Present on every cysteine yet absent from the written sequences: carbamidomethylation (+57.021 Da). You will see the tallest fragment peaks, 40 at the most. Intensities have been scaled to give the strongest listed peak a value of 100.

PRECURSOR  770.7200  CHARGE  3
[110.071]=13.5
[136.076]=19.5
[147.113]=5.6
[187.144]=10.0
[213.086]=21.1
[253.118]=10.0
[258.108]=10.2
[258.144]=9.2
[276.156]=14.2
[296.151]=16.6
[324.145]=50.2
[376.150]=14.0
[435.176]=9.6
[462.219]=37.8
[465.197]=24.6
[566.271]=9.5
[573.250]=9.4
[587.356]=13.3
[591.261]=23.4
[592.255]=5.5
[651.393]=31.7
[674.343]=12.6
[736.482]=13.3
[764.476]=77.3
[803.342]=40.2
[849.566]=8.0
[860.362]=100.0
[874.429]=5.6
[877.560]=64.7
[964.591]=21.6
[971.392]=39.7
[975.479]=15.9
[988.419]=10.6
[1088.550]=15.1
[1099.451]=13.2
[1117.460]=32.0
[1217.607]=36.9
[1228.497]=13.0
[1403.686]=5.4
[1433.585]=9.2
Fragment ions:
* 147.113 = y1 +K
* 276.156 = y2 +E
* 462.219 = y4 +GE
* 591.261 = y5 +E
* 803.342 = y7 +PD
* 860.362 = y8 +G
* 988.419 = y9 +Q
* 1117.460 = y10 +E
* 651.393 = b7
* 764.476 = b8 +I
* 877.560 = b9 +I
* 964.591 = b10 +S
* 258.144 = y2-H2O
* 573.250 = y5-H2O
* 971.392 = y9-NH3
* 1099.451 = y10-H2O
* 1228.497 = y11-NH3
* 736.482 = a8
* 849.566 = a9
* 213.086 = internal PD
* 258.108 = internal QE
Proposed sequence: GLRGPGLIISTQEQGPDEGEEK (prob. 0.90)
Calculated mass: 2309.1499 Da
Matched intensity: 67%
Bonds covered: 12 of 21
From protein: Amyloid beta precursor protein binding family B member 1 (APBB1, O00213)
Taxon: Homo sapiens
Precursor neutral mass: 2309.138 Da
Order not fixed by the main ion series: G1-L7, T11-Q12, P16-D17, G19-E20

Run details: The sample material stems from Homo sapiens. Digestion of the proteins employed trypsin. Acquired with HCD fragmentation.